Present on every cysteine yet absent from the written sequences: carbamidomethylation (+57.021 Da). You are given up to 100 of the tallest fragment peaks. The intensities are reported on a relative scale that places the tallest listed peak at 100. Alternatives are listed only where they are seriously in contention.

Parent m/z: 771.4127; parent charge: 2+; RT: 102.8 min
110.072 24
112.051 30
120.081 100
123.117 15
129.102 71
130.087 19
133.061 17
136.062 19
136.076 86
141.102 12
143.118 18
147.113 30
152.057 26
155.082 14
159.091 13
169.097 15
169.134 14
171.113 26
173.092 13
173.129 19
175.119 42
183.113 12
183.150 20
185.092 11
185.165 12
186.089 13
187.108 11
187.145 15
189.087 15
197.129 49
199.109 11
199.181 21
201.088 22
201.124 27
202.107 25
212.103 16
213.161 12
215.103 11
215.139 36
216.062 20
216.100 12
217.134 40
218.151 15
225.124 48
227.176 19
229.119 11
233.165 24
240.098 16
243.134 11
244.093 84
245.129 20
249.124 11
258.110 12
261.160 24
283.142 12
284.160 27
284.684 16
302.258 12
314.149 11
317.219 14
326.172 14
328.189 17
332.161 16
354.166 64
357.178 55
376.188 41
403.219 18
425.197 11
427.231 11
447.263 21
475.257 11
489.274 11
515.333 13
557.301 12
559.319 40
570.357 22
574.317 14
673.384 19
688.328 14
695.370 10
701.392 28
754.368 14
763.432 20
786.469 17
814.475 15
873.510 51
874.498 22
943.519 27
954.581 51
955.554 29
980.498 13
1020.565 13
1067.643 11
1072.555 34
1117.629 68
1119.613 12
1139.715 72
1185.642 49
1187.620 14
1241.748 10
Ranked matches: {"DQILEEIADVAGLR": 0.90}
Chemical formula: C66H112N18O24; Monoisotopic mass: 1540.8097 Da; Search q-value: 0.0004; Source protein: Uncharacterized protein (Esi_0133_0053, D7FJE8); Location: 140-153; Taxon: Ectocarpus siliculosus; Observed mass: 1540.811 Da; Order taken from the database: D1-Q2, A8-D9, V10-L13
Peaks accounted for: 175.119 = y1+, 216.100 = a2+, 244.093 = b2+, 357.178 = b3+, 515.333 = y5+, 701.392 = y7+, 814.475 = y8+, 943.519 = y9+, 1072.555 = y10+, 1185.642 = y11+

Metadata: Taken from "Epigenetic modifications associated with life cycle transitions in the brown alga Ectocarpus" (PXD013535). Derived from Ectocarpus siliculosus. Conditions of this sample: strain: Ec32; material: histones from isolated nuclei; extract: acid-extracted histones, SDS-PAGE gel band, protease digest. Peptides were generated by digestion with trypsin. The mass spectrometer used was Q Exactive HF-X, with HCD as the fragmentation method.